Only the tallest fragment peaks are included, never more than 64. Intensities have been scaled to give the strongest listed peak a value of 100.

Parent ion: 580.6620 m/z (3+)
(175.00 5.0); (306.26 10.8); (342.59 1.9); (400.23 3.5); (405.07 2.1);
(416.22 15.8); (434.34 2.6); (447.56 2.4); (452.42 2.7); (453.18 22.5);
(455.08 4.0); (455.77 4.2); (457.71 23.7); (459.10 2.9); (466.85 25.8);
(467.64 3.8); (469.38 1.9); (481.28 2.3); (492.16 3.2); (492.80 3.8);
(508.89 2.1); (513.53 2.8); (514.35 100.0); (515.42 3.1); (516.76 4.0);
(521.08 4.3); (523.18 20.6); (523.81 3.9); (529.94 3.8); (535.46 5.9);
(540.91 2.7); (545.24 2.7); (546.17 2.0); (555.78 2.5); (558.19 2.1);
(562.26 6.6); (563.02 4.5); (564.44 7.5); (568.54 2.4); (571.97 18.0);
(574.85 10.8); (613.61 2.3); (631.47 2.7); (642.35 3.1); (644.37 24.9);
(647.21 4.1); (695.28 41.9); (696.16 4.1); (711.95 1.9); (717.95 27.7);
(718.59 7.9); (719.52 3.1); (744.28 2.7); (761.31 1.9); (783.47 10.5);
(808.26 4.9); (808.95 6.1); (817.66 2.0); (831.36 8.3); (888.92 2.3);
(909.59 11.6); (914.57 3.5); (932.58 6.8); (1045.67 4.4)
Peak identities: b8-H2O++ = 514.35 | y5 = 695.28 | b11++ = 717.95 | b7++ = 466.85 | b10++ = 644.37 | b7-H2O++ = 457.71 | y3 = 453.18 | b8++ = 523.18 | b6++ = 416.22 | y7 = 909.59 | parent-H2O+++ = 574.85 | y2 = 306.26 | b12++ = 783.47 | b6 = 831.36 | b7 = 932.58 | a3 = 562.26 | y1 = 175.00 | y6 = 808.26 | b8 = 1045.67 | b4 = 647.21 | y5 M+1 = 696.16
Best candidate: (tmt)-NFVGAITLLEFMR (0.99)
Elemental formula: C78[13C]4H131N18[15N]O20S
Theoretical neutral mass: 1738.9643 Da
Intensity explained: 72%
Bond coverage: 7 of 12
Protein: Intraflagellar transport protein 56 (PAPYR_3056, A0ABQ8URU3)
Protein positions: 38-50
Protein's organism: Paratrimastix pyriformis
Observed mass: 1738.964 Da

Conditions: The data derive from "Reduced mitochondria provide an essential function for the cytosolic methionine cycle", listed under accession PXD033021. The material is from Paratrimastix pyriformis. Recorded for this sample: material: cells; tmt channels: differential centrifugation subcellular fractions (LOPIT). The sample was digested using trypsin. Precursors were fragmented using CID; instrument: Orbitrap Fusion. Low-resolution MS/MS; allow 0.5 m/z on fragment masses.